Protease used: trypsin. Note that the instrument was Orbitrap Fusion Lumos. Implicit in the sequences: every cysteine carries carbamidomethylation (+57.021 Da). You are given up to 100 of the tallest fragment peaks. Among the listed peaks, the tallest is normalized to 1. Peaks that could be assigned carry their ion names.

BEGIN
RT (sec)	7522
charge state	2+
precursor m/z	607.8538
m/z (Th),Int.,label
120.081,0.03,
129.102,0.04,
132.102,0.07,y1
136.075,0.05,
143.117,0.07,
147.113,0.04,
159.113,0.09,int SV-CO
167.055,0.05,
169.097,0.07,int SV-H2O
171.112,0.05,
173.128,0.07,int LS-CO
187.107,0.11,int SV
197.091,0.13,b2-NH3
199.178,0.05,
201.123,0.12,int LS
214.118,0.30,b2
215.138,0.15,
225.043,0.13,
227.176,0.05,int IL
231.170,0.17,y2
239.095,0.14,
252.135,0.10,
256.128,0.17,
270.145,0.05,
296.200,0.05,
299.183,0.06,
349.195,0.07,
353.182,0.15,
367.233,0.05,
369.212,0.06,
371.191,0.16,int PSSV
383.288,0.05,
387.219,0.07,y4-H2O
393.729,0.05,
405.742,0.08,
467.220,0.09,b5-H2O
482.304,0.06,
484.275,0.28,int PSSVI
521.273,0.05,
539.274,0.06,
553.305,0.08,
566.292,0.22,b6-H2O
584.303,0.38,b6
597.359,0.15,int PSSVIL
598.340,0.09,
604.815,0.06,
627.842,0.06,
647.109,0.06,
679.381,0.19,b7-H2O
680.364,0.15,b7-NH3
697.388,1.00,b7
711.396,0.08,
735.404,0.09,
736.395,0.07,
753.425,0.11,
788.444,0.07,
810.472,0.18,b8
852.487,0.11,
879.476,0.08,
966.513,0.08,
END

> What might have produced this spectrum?
VNPSSVILSSVL, 99%

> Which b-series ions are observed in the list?
b2, b6, b7 and b8.

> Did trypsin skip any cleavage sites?
None.

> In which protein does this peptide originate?
Isocitrate dehydrogenase [NADP] (icd, P65099), residues 356 to 367.

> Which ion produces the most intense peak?
The ion observed at m/z 697.388 is b7. It represents the first 7 residues (VNPSSVI), charge 1+.